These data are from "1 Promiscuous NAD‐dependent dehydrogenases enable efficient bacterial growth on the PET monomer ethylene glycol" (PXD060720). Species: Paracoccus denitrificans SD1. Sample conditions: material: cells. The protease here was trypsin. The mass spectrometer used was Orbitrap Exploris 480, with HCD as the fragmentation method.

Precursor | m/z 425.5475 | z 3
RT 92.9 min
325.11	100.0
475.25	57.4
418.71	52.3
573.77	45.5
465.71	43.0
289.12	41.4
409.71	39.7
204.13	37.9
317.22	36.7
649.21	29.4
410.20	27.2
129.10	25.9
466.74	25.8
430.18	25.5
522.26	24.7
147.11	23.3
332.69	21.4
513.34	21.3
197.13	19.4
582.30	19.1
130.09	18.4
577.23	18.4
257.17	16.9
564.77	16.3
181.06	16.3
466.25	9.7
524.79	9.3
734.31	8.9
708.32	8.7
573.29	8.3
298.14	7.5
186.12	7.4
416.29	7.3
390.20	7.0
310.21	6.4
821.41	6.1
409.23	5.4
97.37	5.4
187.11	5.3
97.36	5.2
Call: SEPDLTEWLGK
Assignment confidence: probable, 90%
Runners-up: -
Chemical formula: C57H87N13O20 | Matched intensity: 17% | Taxon: Paracoccus denitrificans | Precursor neutral mass: 1273.621 Da
Marked peaks:
129.10  y1-H2O
130.09  y1-NH3
147.11  y1
186.12  y2-H2O
187.11  y2-NH3
204.13  y2
317.22  y3